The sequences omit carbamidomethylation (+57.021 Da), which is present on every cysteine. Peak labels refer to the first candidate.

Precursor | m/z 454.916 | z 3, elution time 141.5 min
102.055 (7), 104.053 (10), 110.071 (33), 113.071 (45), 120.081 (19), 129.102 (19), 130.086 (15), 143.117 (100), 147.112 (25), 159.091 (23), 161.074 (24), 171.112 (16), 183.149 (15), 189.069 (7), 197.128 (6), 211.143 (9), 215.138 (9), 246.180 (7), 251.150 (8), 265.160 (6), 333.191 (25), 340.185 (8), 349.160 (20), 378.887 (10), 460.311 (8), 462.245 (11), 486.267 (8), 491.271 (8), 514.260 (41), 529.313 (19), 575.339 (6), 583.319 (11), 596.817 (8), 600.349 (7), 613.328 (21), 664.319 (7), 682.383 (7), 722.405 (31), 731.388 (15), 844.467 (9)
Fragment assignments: 147.11 (y1); 333.19 (y2); 529.31 (y4); 265.16 (y4++); 600.35 (y5); 731.39 (y6); 844.47 (y7); 491.27 (y8++); 596.82 (y10++); 171.11 (b2); 129.10 (y1-H2O); 130.09 (y1-NH3); 583.32 (y5-NH3); 143.12 (a2); 183.15 (internal LP-CO); 197.13 (internal PV); 211.14 (internal LP); 251.15 (internal HI); 349.16 (internal PNH); 462.25 (internal LPNH); 664.32 (internal PNHIMA); 104.05 (immonium M); 110.07 (immonium H); 159.09 (immonium W)
Best candidate: GLPNHIMAPVWK - confident
Modifications: none | Monoisotopic mass: 1361.7278 Da | Backbone bonds with an ion: 8 of 11 | From protein: General transcription factor 3C polypeptide 2 (GTF3C2, Q8WUA4) | Location: 298-309 | Measured neutral mass: 1361.726 Da

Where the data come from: Organism of origin: Homo sapiens. Experimental condition: strain: K562; treatment: none (nuclear proteome); extract: nuclear extract, FASP digest; method: label-free, SAX fractionation; fraction: SAX pH 8. Fragmentation by HCD.